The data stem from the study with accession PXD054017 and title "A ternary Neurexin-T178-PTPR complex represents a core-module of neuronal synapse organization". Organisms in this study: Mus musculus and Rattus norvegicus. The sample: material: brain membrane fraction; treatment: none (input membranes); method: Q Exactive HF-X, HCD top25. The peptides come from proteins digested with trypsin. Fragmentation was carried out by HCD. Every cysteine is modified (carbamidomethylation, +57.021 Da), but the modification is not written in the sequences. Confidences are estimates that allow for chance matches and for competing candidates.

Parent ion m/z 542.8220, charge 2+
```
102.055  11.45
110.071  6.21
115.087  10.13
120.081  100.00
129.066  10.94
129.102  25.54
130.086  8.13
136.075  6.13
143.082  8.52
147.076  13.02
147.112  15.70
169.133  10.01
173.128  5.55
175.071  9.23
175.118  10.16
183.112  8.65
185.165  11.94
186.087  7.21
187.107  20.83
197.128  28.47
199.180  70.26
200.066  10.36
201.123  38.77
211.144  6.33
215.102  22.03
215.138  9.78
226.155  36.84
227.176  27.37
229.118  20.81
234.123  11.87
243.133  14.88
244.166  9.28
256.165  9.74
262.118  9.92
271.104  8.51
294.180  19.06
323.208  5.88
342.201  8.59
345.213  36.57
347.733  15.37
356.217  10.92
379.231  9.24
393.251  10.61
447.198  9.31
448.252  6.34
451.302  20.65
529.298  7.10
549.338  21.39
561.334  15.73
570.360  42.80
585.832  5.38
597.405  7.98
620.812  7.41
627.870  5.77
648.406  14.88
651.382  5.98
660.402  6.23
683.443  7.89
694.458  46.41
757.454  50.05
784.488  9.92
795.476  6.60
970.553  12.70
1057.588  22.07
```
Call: DVLPVLVSSR
ID confidence: fairly confident
Close rivals: n/a
Formula: C48H85N13O15 | Error: +0.6 ppm | Backbone bonds with an ion: 6 of 9 | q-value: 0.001 | Measured neutral mass: 1083.629 Da | Order taken from the database: D1-V2, V7-S9
Matched peaks: 175.118 y1 | 448.252 y4 | 561.334 y5 | 660.402 y6 | 757.454 y7 | 379.231 y7++ | 215.102 b2 | 187.107 a2